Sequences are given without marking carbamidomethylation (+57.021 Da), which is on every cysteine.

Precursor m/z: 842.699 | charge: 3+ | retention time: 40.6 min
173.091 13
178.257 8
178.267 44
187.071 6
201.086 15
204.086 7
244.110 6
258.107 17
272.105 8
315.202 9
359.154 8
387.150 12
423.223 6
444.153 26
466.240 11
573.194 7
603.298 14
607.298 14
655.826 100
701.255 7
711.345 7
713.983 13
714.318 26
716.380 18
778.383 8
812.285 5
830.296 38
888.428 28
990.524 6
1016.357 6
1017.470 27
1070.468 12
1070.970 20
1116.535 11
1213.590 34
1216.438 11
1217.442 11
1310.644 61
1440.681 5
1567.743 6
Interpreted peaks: none
Likeliest peptide: unknown

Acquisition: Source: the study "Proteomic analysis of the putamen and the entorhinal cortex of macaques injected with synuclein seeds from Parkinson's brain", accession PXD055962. Sample conditions: organism: Papio (baboon). Protease: trypsin. The measurements used Orbitrap Fusion Lumos as the mass spectrometer and HCD for fragmentation.